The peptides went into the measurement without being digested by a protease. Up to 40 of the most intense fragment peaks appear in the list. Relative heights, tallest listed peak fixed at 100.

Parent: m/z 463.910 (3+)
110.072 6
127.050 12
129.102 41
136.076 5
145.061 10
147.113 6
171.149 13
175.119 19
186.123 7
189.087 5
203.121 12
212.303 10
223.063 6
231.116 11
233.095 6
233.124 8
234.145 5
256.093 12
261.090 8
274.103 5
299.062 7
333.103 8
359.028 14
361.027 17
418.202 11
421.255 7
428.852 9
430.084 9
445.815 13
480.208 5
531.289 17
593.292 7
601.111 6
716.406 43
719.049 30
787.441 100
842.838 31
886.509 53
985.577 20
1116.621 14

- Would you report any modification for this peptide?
  No modifications to list.

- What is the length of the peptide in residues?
  13 amino acid residues.

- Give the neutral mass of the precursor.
  Subtract 1.00728 from the m/z and multiply the result by 3: 1388.708 Da.

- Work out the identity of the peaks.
  787.441 is y(7) | 886.509 is y(8) | 716.406 is y(6) | 985.577 is y(9) | 175.119 is y(1) | 531.289 is y(4) | 1116.621 is y(10) | 256.093 is b(3)-H2O | 203.121 is internal-MV-CO | 127.050 is b(2)-H2O | 418.202 is y(3) | 231.116 is internal-MV | 145.061 is b(2) | 261.090 is internal-EM | 186.123 is internal-GK | 233.095 is internal-EM-CO | 274.103 is b(3)

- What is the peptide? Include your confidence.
  GSEMVVAGKLQDR
Confidence: 99%